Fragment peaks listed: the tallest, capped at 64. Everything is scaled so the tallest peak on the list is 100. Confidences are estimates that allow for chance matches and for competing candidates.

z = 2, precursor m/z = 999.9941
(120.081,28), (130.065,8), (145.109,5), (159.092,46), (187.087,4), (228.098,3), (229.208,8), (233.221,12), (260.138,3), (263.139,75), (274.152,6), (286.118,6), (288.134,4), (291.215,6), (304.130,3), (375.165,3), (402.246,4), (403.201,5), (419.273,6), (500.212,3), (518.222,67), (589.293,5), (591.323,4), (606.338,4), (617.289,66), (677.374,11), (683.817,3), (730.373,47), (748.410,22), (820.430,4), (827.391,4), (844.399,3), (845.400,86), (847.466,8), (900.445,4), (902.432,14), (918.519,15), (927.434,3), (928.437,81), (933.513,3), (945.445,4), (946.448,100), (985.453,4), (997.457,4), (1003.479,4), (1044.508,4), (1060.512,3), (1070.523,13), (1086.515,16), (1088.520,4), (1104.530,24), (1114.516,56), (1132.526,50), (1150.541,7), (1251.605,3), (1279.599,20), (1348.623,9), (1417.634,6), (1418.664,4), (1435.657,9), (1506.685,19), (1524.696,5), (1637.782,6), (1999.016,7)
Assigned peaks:
| m/z | ion |
|---|---|
| 263.139 | y2 +PF |
| 274.152 | b1 +(+144.10)-E |
| 518.222 | b3 +ED |
| 617.289 | b4 +V |
| 730.373 | b5 +L |
| 845.400 | b6 +D |
| 946.448 | b7 +T |
| 1132.526 | b8 +W |
| 1279.599 | b9 +F |
| 1524.696 | b12 +SSA |
| 1637.782 | b13 +L |
| 1251.605 | y11-H2O |
| 500.212 | b3-H2O |
| 827.391 | b6-H2O |
| 928.437 | b7-H2O |
| 1114.516 | b8-H2O |
| 1348.623 | b10-H2O |
| 1435.657 | b11-H2O |
| 1506.685 | b12-H2O |
| 589.293 | a4 |
| 1104.530 | a8 |
| 260.138 | int. TW-CO |
| 288.134 | int. TW |
| 120.081 | imm(F) |
| 159.092 | imm(W) |
| 145.109 | whole tag |
Shortlist:
  (+144.10)-EEDVLDTWFSSALVPF	almost certain
Modifications: an iTRAQ 4-plex tag on the N-terminus; Elemental formula: C91[13C]3H135N18[15N]O29; Error: -0.4 ppm; Matched intensity: 77%; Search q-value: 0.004; From protein: Valine--tRNA ligase (valS, Q5F5W0); Location: 473-488; Taxon: Neisseria gonorrhoeae; Peptide ends: one end was not made by the enzyme

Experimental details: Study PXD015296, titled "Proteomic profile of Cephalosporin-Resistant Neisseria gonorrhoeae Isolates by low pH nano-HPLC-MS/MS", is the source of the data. Material from Neisseria gonorrhoeae was analysed. Conditions of this sample: material: cells; medium: GC agar; time: 20 h growth; extract: whole-cell lysate, tryptic peptides; itraq channels: reference strain ATCC 49226 (114) and three cephalosporin-resistant clinical isolates (115, 116, 117). Digest: trypsin. Instrument used: Q Exactive.